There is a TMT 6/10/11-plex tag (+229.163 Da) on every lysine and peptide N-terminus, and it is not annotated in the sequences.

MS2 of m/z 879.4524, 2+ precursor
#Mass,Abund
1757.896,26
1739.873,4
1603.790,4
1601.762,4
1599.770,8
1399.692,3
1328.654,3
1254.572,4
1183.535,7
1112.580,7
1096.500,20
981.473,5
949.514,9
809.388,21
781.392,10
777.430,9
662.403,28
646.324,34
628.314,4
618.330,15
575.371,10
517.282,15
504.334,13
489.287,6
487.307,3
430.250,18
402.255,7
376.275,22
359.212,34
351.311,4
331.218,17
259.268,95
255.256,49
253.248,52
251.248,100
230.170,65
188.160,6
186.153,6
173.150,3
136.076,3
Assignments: Imm-Y (136.076), cleaved tag (230.170), a1 (331.218), b1 (359.212), y1 (376.275), a2 (402.255), b2 (430.250), y2-NH3 (487.307), a3 (489.287), y2 (504.334), b3 (517.282), y3 (575.371), a4 (618.330), b4-H2O (628.314), b4 (646.324), y4 (662.403), y5 (777.430), a5 (781.392), b5 (809.388), y7 (949.514), b7 (981.473), b8 (1096.500), y8 (1112.580), b9 (1183.535), b10 (1254.572), y10 (1328.654), y11 (1399.692), precursor (1757.896)
Putative peptide: EASEYATDSAQK (confidence 0.99)
Modified residues: only the fixed ones | Protein match: Uncharacterized protein (KIW84_040763, A0A9D5AKI1) | Protein positions: 416-427 | Organism: Pisum sativum | Measured neutral mass: 1756.890 Da | Residues whose order the peaks leave open: A6-T7

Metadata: The sample analysed here came from Lathyrus oleraceus subsp. oleraceus. Sample details: material: seed protein isolate. Digestion enzyme: trypsin. MS/MS acquired on Q Exactive.